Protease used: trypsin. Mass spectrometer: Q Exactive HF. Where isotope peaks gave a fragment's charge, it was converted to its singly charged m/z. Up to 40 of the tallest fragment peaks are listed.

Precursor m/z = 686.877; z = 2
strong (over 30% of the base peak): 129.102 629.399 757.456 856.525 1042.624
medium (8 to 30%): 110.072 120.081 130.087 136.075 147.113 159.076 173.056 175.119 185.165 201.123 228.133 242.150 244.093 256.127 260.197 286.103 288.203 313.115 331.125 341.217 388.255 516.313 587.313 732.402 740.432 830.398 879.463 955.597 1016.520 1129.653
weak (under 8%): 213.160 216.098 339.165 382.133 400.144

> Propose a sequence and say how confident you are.
GDASSVVQLQGAIK
Confidence in the match: very high, 99%
Also possible: none in contention

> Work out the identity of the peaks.
129.102 = y1-H2O; 130.087 = y1-NH3; 147.113 = y1; 159.076 = AS internal; 173.056 = b2; 216.098 = a3; 228.133 = VQ internal; 242.150 = QL internal; 244.093 = b3; 260.197 = y2; 313.115 = b4-H2O; 331.125 = b4; 341.217 = VQL internal; 388.255 = y4; 400.144 = b5-H2O; 516.313 = y5; 629.399 = y6; 740.432 = y7-NH3; 757.456 = y7; 856.525 = y8; 955.597 = y9; 1042.624 = y10; 1129.653 = y11